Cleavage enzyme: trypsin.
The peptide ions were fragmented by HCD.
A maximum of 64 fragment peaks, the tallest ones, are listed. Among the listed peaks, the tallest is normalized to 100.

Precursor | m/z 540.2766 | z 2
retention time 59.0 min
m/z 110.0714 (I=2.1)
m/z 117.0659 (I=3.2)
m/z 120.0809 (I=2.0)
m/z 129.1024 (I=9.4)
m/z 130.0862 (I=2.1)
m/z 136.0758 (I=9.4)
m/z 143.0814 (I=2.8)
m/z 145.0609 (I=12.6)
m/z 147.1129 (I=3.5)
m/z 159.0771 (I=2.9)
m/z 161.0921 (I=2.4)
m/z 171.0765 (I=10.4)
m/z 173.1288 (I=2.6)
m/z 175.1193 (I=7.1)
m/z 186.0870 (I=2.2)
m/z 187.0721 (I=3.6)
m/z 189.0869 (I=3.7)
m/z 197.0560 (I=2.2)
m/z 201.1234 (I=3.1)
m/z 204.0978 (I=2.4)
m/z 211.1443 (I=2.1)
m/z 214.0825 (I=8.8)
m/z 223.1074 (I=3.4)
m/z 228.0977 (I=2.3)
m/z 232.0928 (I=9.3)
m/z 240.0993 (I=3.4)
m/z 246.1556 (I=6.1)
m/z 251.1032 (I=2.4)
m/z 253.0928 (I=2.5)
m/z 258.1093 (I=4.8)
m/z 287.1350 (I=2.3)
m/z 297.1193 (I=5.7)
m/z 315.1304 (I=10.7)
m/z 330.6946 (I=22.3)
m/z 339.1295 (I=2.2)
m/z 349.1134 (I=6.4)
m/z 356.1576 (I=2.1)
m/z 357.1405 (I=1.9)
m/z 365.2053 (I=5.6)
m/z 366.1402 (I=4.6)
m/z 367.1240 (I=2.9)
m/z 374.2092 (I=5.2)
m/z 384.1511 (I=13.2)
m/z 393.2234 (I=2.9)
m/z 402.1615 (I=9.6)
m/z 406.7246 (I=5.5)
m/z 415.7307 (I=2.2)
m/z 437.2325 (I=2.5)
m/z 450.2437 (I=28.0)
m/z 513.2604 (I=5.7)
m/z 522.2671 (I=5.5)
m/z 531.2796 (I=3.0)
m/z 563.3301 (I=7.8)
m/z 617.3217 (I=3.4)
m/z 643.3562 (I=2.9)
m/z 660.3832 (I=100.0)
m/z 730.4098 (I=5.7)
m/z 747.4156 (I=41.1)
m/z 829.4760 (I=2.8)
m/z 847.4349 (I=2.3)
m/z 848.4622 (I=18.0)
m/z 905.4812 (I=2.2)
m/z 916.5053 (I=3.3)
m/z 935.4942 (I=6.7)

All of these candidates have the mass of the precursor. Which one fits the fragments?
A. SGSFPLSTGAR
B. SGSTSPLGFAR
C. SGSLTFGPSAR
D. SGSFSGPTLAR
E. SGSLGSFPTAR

The answer is B. Matched fragment ions of the b and y series: 6 for A, 13 for B, 6 for C, 6 for D and 6 for E.

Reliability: 99%
Peak identities: 175.1193 (y1); 246.1556 (y2); 393.2234 (y3); 450.2437 (y4); 563.3301 (y5); 660.3832 (y6); 330.6946 (y6^2+); 747.4156 (y7); 374.2092 (y7^2+); 848.4622 (y8); 935.4942 (y9); 145.0609 (b2); 232.0928 (b3); 643.3562 (y6-NH3); 365.2053 (y7-H2O^2+); 415.7307 (y8-H2O^2+); 214.0825 (b3-H2O); 315.1304 (b4-H2O); 402.1615 (b5-H2O); 117.0659 (a2); 204.0978 (a3); 161.0921 (internal-ST-CO); 171.0765 (internal-ST-H2O); 189.0869 (internal-ST); 211.1443 (internal-PL); 120.0809 (immonium F)